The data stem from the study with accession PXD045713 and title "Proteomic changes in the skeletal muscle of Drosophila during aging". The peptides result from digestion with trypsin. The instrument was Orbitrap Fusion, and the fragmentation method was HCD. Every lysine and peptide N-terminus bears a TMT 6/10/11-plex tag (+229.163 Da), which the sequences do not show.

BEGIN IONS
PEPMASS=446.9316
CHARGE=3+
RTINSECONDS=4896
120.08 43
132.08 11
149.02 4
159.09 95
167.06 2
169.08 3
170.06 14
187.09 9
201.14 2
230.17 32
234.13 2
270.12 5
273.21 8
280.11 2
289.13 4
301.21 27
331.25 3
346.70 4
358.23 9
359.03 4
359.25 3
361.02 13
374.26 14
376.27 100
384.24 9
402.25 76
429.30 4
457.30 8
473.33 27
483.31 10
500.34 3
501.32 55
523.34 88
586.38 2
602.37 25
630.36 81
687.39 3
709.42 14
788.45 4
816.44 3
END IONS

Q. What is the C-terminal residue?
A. Lysine (K)

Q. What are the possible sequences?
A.
1. ATVEWFK, almost certain

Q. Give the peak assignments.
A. 376.27 (y1+); 159.09 (imm W); 523.34 (y2+); 630.36 (b4+); 402.25 (b2+); 501.32 (b3+); 120.08 (imm F); 230.17 (tag ion); 301.21 (b1+); 473.33 (a3+); 602.37 (a4+); 709.42 (y3+); 374.26 (a2+); 483.31 (b3-H2O+); 384.24 (b2-H2O+); 273.21 (a1+); 788.45 (a5+); 346.70 (y3-NH3++); 816.44 (b5+); 359.25 (y1-NH3+)

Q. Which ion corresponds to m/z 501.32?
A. Ion b3+ is the peak at m/z 501.32: the first 3 residues (ATV), charge 1+.